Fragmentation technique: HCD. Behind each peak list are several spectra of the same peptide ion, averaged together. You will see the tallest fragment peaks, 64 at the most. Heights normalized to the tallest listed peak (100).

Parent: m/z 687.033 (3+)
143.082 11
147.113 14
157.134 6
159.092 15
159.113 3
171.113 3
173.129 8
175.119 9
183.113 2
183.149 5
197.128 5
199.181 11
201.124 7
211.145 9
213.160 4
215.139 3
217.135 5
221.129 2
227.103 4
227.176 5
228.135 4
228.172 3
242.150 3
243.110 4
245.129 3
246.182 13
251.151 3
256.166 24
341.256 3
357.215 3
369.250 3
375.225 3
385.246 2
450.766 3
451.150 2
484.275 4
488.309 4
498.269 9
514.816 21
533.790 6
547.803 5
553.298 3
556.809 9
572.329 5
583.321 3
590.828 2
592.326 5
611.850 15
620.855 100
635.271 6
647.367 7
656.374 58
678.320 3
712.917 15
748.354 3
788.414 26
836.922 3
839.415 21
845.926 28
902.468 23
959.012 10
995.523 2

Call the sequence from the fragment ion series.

The 3+ precursor at m/z 687.033 corresponds to a neutral mass of 2058.077 Da.

y series, reading in from the C-terminus, initial value water plus a proton (19.018):
y1 147.113: +128.095 = K
y2 246.182: +99.069 = V
y3 375.225: +129.043 = E
y4 488.309: +113.084 = L/I
MH+ exceeds the last y ion by 1570.78, corresponding to unidentified residues

With a proton (1.007) as the starting point, the b ladder from the N-terminus reads:
b2 143.082: +142.075 = a mass that would fit A + A
b3 256.166: +113.084 = L/I
b4 369.250: +113.084 = L/I
b5 484.275: +115.025 = D
b6 635.271: +150.996 = C(+47.98)
b7 748.354: +113.083 = L/I

Between the cleavages of b 748.354 and y 488.309, by the precursor mass: 823.43 = unidentified residues

Together the steps give <142.075>LLDC(triox)L<823.43>LEVK, with each open stretch written as its mass. L stands for leucine or isoleucine, which have the same mass.

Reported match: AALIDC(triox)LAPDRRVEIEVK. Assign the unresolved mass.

AA weighs 142.074, for the gap of 142.075.
APDRRVE weighs 823.430, for the gap of 823.43.
The whole peptide comes to 2058.078 Da, against 2058.077 measured.

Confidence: 99%
Ion assignments: 620.855 y10^2+, 656.374 y11^2+, 845.926 y14^2+, 788.414 y13^2+, 256.166 b3, 902.468 y15^2+, 514.816 y8^2+, 611.850 y10-H2O^2+, 712.917 y12^2+, 147.113 y1, 246.182 y2, 143.082 b2, 199.181 internal LI-CO, 959.012 y16^2+, 647.367 y11-H2O^2+, 635.271 b6, 572.329 y9^2+, 227.176 internal LI, 488.309 y4, 484.275 b5, 375.225 y3, 357.215 y3-H2O, 341.256 a4, 369.250 b4, 228.172 a3, 748.354 b7, 836.922 y14-H2O^2+, 451.150 internal DC(triox)LA